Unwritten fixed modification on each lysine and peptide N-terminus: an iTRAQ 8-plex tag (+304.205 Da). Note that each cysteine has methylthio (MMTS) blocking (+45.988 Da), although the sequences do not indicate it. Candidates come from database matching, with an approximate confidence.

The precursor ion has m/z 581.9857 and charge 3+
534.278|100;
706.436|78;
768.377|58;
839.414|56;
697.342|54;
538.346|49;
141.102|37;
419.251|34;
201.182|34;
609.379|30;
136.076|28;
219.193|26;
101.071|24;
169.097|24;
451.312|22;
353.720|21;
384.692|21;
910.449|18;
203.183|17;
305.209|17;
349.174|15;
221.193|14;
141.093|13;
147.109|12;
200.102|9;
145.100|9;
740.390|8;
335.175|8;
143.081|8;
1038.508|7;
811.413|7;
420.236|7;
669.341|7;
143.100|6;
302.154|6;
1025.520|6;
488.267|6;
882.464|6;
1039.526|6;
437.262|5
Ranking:
  NN[+0.9840]YAAAQPASK - 55%
  N[+0.9840]NYAAAQPASK - 45%
Localization is not certain.
Precursor neutral mass: 1742.935 Da
Interpreted peaks, taking the likeliest candidate:
m/z 451.312: y1
m/z 538.346: y2
m/z 609.379: y3
m/z 706.436: y4
m/z 353.720: y4 2+
m/z 419.251: b1
m/z 534.278: b2
m/z 697.342: b3
m/z 768.377: b4
m/z 839.414: b5
m/z 910.449: b6
m/z 1038.508: b7
m/z 669.341: a3
m/z 141.102: internal PA-CO
m/z 143.081: internal AA
m/z 169.097: internal PA
m/z 200.102: internal AQ
m/z 101.071: imm(Q)
m/z 136.076: imm(Y)
m/z 305.209: cleaved tag

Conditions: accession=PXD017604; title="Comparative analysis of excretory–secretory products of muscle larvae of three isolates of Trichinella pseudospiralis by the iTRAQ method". This one is from Trichinella pseudospiralis. Sample details: material: excretory-secretory products of muscle larvae; time: muscle larva stage; isolates mixed: USA, Australia, Russia (2 channels each). Enzyme: trypsin. Which instrument? Q Exactive.